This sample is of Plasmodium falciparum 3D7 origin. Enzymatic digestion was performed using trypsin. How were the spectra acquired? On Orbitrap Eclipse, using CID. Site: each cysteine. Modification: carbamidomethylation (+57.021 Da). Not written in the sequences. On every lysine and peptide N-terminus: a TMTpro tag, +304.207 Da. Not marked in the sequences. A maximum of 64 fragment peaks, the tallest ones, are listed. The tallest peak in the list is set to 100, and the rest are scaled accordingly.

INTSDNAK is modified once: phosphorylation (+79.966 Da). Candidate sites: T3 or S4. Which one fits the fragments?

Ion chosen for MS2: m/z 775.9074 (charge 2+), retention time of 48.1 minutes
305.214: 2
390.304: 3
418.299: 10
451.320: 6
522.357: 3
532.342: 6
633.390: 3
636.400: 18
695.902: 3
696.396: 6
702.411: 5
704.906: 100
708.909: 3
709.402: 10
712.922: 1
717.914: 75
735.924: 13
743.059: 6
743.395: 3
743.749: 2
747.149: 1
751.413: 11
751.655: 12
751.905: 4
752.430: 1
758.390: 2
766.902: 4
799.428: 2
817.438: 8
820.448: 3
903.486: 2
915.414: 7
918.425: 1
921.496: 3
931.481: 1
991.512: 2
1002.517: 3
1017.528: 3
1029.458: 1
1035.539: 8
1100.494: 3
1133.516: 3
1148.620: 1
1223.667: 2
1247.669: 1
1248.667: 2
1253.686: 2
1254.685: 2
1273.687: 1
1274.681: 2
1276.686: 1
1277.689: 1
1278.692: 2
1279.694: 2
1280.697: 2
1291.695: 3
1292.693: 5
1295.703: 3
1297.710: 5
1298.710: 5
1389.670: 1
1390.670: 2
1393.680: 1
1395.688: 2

The ion evidence from b3 at 633.390 and y5 at 918.425 matches a modified S4 and not a modification on T3. S4 is the modified position, so the peptide reads INTS(ph)DNAK.

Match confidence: confident
Fragment matches: 305.21 [cleaved tag], 390.30 [a1], 418.30 [b1], 451.32 [y1], 522.36 [y2], 532.34 [b2], 633.39 [b3], 636.40 [y3], 702.41 [b4-H3PO4], 766.90 [precursor-H2O++], 817.44 [b5-H3PO4], 820.45 [y5-H3PO4], 915.41 [b5], 918.43 [y5], 921.50 [y6-H3PO4], 931.48 [b6-H3PO4], 1002.52 [b7-H3PO4], 1029.46 [b6], 1035.54 [y7-H3PO4], 1100.49 [b7], 1133.52 [y7]